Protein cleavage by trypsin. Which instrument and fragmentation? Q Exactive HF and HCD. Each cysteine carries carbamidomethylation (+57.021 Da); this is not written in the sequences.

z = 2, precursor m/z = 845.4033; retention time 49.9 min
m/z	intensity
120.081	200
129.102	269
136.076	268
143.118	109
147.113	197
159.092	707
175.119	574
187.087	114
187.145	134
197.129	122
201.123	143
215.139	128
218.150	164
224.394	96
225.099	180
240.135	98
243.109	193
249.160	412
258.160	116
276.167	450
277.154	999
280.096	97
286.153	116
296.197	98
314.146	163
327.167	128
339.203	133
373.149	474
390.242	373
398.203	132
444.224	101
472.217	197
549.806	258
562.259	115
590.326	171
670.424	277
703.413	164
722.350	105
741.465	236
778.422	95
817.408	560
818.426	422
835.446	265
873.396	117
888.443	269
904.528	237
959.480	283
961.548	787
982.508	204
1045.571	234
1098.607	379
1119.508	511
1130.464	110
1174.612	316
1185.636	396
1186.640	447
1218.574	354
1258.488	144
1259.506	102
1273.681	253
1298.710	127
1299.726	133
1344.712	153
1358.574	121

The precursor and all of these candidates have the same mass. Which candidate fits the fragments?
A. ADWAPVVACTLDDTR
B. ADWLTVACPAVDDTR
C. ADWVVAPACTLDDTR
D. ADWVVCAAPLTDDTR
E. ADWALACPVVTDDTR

D.

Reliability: 99%
Peak labels: Imm-W (159.09), y_1 (175.12), internal AAP (240.14), y_2-H2O (258.16), y_2 (276.17), b_3 (373.15), a_4 (444.22), b_4 (472.22), y_7 (817.41), b_8 (873.40), y_8 (888.44), y_9 (959.48), y_10 (1119.51), y_11 (1218.57)
Probable second peptide in the scan: IYLLSHGYAPVVTVR (2+), giving b_2 (277.15), b_3 (390.24), y_6 (670.42), y_7 (741.47), y_8 (904.53), y_9 (961.55), y_10 (1098.61), y_11 (1185.64)